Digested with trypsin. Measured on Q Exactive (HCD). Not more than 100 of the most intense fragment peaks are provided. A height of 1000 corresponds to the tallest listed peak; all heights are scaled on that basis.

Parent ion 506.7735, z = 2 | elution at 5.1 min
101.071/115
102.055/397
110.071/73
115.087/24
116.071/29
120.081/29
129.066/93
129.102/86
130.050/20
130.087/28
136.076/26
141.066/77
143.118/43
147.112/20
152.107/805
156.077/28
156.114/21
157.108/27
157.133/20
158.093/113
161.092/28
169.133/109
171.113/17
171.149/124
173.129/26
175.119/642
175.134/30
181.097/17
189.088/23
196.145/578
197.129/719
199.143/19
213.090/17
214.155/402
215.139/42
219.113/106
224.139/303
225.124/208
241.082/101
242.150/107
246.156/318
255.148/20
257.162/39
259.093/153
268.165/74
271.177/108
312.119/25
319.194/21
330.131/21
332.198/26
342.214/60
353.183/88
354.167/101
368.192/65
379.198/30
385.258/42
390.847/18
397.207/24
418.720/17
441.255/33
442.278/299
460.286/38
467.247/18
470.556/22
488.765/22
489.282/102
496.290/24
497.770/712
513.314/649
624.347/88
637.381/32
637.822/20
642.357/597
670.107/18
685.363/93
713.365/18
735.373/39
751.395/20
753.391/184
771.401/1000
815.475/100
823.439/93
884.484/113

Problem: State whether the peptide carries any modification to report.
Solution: Yes, crotonylation on K6.

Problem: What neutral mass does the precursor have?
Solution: By the relation M = (m/z − 1.00728) × 2, M is 1011.532 Da.

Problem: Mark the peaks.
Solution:
101.071: a1
102.055: immonium E
157.108: y1-H2O
158.093: y1-NH3
175.119: y1
214.155: a2
224.139: b2-H2O
225.124: b2-NH3
241.082: int(EE-H2O)
242.150: b2
246.156: y2
257.162: y4^2
259.093: int(EE)
268.165: int(AK[Crotonyl])
312.119: int(EEA-H2O)
330.131: int(EEA)
353.183: b3-H2O
354.167: b3-NH3
379.198: int(EAK[Crotonyl]-H2O)
397.207: int(EAK[Crotonyl])
442.278: y3
496.290: y4-NH3
497.770: precursor-H2O^2
513.314: y4
624.347: y5-H2O
642.357: y5
753.391: y6-H2O
771.401: y6
884.484: y7

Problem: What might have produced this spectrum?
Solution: QLEEAK[Crotonyl]AR
ID confidence: 0.99

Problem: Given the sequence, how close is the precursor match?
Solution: Computed m/z 506.7747, giving -2.4 ppm error.